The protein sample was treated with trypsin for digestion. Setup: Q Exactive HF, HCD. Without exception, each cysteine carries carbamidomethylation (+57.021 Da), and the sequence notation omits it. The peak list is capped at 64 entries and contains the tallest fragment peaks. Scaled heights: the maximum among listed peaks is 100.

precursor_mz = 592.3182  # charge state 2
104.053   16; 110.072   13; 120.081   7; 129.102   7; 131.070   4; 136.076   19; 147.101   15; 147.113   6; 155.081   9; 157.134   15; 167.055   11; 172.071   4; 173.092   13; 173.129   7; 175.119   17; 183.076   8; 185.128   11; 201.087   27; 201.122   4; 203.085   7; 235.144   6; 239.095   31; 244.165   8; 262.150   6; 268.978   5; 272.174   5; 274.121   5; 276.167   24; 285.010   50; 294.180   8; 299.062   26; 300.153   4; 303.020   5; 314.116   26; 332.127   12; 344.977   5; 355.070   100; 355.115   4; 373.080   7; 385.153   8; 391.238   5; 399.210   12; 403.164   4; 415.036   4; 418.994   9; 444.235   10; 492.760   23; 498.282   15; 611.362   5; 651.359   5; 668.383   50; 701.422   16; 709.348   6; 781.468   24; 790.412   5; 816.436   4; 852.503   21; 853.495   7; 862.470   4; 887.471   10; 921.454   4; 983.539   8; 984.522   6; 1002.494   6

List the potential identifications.
EAMALGIVHSR 99%

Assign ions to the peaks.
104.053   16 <immonium M>; 110.072   13 <immonium H>; 120.081   7 <unassigned>; 129.102   7 <unassigned>; 131.070   4 <unassigned>; 136.076   19 <unassigned>; 147.101   15 <unassigned>; 147.113   6 <unassigned>; 155.081   9 <unassigned>; 157.134   15 <unassigned>; 167.055   11 <unassigned>; 172.071   4 <unassigned>; 173.092   13 <a2>; 173.129   7 <unassigned>; 175.119   17 <y1>; 183.076   8 <b2-H2O>; 185.128   11 <unassigned>; 201.087   27 <b2>; 201.122   4 <unassigned>; 203.085   7 <unassigned>; 235.144   6 <unassigned>; 239.095   31 <unassigned>; 244.165   8 <unassigned>; 262.150   6 <y2>; 268.978   5 <unassigned>; 272.174   5 <unassigned>; 274.121   5 <internal AMA>; 276.167   24 <unassigned>; 285.010   50 <unassigned>; 294.180   8 <unassigned>; 299.062   26 <unassigned>; 300.153   4 <unassigned>; 303.020   5 <unassigned>; 314.116   26 <b3-H2O>; 332.127   12 <b3>; 344.977   5 <unassigned>; 355.070   100 <unassigned>; 355.115   4 <unassigned>; 373.080   7 <unassigned>; 385.153   8 <b4-H2O>; 391.238   5 <y7(2+)>; 399.210   12 <y3>; 403.164   4 <b4>; 415.036   4 <unassigned>; 418.994   9 <unassigned>; 444.235   10 <unassigned>; 492.760   23 <unassigned>; 498.282   15 <y4>; 611.362   5 <y5>; 651.359   5 <y6-NH3>; 668.383   50 <y6>; 701.422   16 <unassigned>; 709.348   6 <unassigned>; 781.468   24 <y7>; 790.412   5 <unassigned>; 816.436   4 <unassigned>; 852.503   21 <y8>; 853.495   7 <unassigned>; 862.470   4 <unassigned>; 887.471   10 <unassigned>; 921.454   4 <unassigned>; 983.539   8 <y9>; 984.522   6 <unassigned>; 1002.494   6 <unassigned>

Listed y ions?
y1, y2, y3, y4, y5, y6, y7, y8 and y9.

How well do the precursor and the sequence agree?
The error is +3.3 ppm relative to the theoretical m/z of 592.3162.

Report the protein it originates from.
TIR domain-containing protein (CHLRE_01g054600v5, A0A2K3E8A1), residues 767 to 777.